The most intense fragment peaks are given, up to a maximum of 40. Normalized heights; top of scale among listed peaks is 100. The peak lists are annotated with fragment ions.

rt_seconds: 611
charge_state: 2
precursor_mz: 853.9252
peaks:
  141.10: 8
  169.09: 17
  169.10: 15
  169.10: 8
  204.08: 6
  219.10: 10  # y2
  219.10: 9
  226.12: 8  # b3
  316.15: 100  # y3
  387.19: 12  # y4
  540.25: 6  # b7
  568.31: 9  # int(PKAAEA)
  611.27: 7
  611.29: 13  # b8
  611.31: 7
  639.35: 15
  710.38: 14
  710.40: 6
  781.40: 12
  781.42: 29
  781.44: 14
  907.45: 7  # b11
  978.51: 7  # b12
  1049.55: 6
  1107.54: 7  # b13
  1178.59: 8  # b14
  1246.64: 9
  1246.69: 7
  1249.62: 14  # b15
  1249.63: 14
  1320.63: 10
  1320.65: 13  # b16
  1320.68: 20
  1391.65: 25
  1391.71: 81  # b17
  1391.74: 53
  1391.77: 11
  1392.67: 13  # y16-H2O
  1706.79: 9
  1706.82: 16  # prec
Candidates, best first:
#1 GPAAGGEAPKAAEAAAAPAE - 0.99
Modifications: none; Elemental formula: C72H115N21O27; Calculated monoisotopic mass: 1705.8271 Da; Intensity explained: 50%; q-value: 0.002; Source protein: Brain acid soluble protein 1 (BASP1, P80723); Residues: 112-131; Order not fixed by the main ion series: G1-A3, A4-E7, P9-A11, A19-E20

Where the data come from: The sample originates from Homo sapiens. The sample: run type: fraction series; strain: IHW09090; material: HLA-homozygous B lymphoblastoid cells; medium: RPMI with 15% fetal bovine serum and sodium pyruvate; extract: HLA-DQ-bound peptides (SPVL3 antibody affinity eluate); fraction: RP-HPLC fraction 16. Enzyme: none (no digestion step). Spectrometer: TripleTOF 5600.